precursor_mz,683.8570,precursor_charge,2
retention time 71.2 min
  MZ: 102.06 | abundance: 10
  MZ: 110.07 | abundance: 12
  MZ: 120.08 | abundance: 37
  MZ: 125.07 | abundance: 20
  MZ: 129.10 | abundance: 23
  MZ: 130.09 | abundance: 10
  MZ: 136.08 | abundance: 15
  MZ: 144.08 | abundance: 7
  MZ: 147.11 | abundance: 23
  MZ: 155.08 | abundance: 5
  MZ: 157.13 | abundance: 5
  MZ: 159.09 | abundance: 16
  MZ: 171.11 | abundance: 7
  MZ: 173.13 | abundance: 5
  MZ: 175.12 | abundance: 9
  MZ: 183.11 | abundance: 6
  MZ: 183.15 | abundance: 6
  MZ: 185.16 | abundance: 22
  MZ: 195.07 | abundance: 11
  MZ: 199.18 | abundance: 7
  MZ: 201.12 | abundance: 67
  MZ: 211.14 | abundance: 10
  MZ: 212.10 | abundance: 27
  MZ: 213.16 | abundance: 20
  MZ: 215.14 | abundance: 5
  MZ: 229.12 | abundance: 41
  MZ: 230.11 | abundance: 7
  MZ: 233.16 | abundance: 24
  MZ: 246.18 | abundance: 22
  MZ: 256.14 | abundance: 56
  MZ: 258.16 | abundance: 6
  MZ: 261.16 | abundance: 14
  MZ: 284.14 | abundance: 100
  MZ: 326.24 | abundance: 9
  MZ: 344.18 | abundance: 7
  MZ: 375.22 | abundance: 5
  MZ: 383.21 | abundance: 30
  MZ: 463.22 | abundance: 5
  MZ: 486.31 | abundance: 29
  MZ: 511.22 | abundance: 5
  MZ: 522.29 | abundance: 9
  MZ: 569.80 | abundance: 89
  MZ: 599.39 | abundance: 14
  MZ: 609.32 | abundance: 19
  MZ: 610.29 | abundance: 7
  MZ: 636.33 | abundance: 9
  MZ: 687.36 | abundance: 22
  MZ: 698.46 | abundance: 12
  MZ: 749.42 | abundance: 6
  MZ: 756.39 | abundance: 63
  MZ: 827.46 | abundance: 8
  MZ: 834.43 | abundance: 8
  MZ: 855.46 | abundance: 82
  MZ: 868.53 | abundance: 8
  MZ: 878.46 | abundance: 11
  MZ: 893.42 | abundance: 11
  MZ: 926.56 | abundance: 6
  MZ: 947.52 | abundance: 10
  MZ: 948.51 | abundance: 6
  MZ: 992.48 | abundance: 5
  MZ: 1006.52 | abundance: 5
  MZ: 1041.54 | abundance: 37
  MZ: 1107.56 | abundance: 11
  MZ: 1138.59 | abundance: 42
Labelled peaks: y1 +K = 147.11, y2 +V = 246.18, y3 +E = 375.22, y4 +F = 522.29, y5 +S = 609.32, y6 +F = 756.39, y7 +V = 855.46, y8 +W = 1041.54, y9 +P = 1138.59, y9^2 = 569.80, b2 +VE = 229.12, b8 = 992.48, y1-H2O = 129.10, y1-NH3 = 130.09, a2 = 201.12, internal PW-CO = 256.14, internal PW = 284.14, internal PWV = 383.21, internal FSFE = 511.22, immonium E = 102.06, immonium F = 120.08, immonium W = 159.09
Best match: VEPWVFSFEVK, 99%
Precursor error: +1.9 ppm
Intensity explained: 64%
Bond coverage: 9 of 10
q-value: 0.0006
Protein: Moesin/ezrin/radixin homolog 1 (PSYICH_LOCUS12471, A0A9P0D1A4)
Protein positions: 97-107
Likely co-fragmented peptide: FLTQEIFDNLK/2 at m/z 684.36, with b2 = 261.16, y5 = 636.33, y6 = 749.42, y7 = 878.46, y8 = 1006.52, y9 = 1107.56

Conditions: The sample was taken from Psylliodes chrysocephalus. Sample details: material: whole body, adult females (pool of 4). Digestion was done with trypsin. Instrument = Q Exactive; fragmentation = HCD.